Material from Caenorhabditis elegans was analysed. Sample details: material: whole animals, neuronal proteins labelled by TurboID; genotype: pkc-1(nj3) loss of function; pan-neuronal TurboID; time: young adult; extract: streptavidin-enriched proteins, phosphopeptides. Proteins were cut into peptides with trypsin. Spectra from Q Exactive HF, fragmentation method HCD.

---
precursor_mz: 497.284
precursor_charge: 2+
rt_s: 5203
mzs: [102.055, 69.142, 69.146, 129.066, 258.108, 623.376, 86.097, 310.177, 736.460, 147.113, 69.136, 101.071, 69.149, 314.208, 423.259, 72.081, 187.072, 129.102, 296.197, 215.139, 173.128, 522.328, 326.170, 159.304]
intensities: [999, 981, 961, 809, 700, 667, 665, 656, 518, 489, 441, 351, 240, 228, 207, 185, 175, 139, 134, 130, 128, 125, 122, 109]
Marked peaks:
- 147.11: y1 +K
- 310.18: y2 +Y
- 423.26: y3 +L
- 522.33: y4 +V
- 623.38: y5 +T
- 736.46: y6 +I
- 129.07: b2 +AG
- 258.11: b3 +E
- 129.10: y1-H2O
- 101.07: a2
- 187.07: GE internal
- 215.14: IT internal
- 296.20: ITV-H2O internal
- 314.21: ITV internal
- 72.08: imm(V)
- 86.10: imm(L/I)
- 102.06: imm(E)
Plausible peptides: {"AGEITVLYK": "near certain"}
Monoisotopic mass: 992.5542 Da; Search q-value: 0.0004; Protein's organism: Caenorhabditis elegans; Residues the ladder does not order: A1-G2